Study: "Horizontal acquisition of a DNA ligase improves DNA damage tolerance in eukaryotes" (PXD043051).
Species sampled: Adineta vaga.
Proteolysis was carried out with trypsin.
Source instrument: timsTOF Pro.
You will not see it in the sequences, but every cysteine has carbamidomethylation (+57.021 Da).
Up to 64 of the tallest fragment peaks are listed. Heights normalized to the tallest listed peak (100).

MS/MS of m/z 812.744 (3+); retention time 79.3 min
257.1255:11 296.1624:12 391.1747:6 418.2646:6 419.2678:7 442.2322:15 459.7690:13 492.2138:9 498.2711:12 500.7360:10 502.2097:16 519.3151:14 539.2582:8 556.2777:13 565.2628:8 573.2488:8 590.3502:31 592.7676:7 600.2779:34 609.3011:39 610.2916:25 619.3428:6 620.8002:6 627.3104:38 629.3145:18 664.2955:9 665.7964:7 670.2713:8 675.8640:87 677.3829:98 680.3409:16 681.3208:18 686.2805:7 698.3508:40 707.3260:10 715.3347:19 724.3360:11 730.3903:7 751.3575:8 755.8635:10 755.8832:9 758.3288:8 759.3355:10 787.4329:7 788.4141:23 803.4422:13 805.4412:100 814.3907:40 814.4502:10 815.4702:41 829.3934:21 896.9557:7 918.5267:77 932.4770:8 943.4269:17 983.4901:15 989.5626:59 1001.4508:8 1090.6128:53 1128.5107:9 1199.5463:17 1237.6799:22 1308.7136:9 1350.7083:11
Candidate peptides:
1. EALQNAAMNGQAFTALQSATSALK, high, 99%
PTMs: none; Cleavages seen: 16 of 23; Protein match: Uncharacterized protein (EDS130_LOCUS32565, A0A815GFG9); Position in protein: 100-123; Residues the ladder does not order: E1-Q4, G10-Q11, S21-K24
Annotated peaks: 257.1255 [internal-NAA] | 296.1624 [b(3)-H2O] | 418.2646 [y(4)] | 442.2322 [b(4)] | 459.7690 [y(9)²⁺] | 519.3151 [y(5)] | 556.2777 [b(5)] | 590.3502 [y(6)] | 609.3011 [b(6)-H2O] | 619.3428 [y(12)²⁺] | 627.3104 [b(6)] | 677.3829 [y(7)] | 680.3409 [b(7)-H2O] | 681.3208 [b(7)-NH3] | 698.3508 [b(7)] | 787.4329 [y(8)-H2O] | 788.4141 [y(8)-NH3] | 805.4412 [y(8)] | 829.3934 [b(8)] | 896.9557 [y(18)-NH3²⁺] | 918.5267 [y(9)] | 932.4770 [y(19)-NH3²⁺] | 943.4269 [b(9)] | 989.5626 [y(10)] | 1090.6128 [y(11)] | 1128.5107 [b(11)] | 1199.5463 [b(12)] | 1237.6799 [y(12)] | 1308.7136 [y(13)]